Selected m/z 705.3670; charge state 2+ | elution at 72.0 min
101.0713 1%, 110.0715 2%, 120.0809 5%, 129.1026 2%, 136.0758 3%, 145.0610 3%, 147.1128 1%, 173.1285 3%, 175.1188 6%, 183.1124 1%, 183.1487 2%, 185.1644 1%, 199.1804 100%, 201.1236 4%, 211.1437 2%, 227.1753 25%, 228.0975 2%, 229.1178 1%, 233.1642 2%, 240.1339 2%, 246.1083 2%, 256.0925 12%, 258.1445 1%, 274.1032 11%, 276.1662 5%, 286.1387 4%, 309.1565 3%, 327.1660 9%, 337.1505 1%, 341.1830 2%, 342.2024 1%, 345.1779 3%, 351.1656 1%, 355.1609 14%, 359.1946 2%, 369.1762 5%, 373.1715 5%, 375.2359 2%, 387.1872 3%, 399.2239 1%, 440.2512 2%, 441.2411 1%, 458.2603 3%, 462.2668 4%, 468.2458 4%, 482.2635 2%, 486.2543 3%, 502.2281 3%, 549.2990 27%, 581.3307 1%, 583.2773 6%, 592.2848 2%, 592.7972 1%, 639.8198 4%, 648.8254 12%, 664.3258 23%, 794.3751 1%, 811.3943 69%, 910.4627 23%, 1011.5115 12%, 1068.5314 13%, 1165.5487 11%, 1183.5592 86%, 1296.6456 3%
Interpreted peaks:
- y1, 175.1188
- y2, 276.1662
- y3, 375.2359
- y4, 462.2668
- y5, 549.2990
- y6, 664.3258
- y7, 811.3943
- y8, 910.4627
- y9, 1011.5115
- y10, 1068.5314
- y11, 1183.5592
- y11^2, 592.2848
- y12, 1296.6456
- y12^2, 648.8254
- b2, 227.1753
- b3, 342.2024
- b4, 399.2239
- y7-NH3, 794.3751
- y11-H2O, 1165.5487
- y11-H2O^2, 583.2773
- y12-H2O^2, 639.8198
- b5-H2O, 482.2635
- b6-H2O, 581.3307
- a2, 199.1804
- int. TV-CO, 173.1285
- int. TV-H2O, 183.1124
- int. TV, 201.1236
- int. LN(+0.98), 229.1178
- int. GTV-H2O, 240.1339
- int. N(+0.98)GT-H2O, 256.0925
- int. GTV, 258.1445
- int. N(+0.98)GT, 274.1032
- int. LN(+0.98)G, 286.1387
- int. N(+0.98)GTV, 373.1715
- int. LN(+0.98)GT, 387.1872
- immonium F, 120.0809
Call: LLN(+0.98)GTVFDSSVTR
Match confidence: 0.99
Elemental formula: C61H100N16O22
Monoisotopic mass: 1408.7198 Da
Mass error: -0.3 ppm
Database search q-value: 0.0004
Protein: peptidylprolyl isomerase (GL50803_003643, A8BAF3)
Order taken from the database: none

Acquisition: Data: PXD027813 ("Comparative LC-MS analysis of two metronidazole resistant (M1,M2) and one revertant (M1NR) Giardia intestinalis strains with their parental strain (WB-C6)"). The sample is from Giardia lamblia ATCC 50803. Experimental condition: material: trophozoite cells; medium: TYI-S-33; strain: WB-C6; genotype: parental, metronidazole sensitive. Proteolysis: trypsin. The fragmentation method was HCD, and the measurements were made on Q Exactive Plus.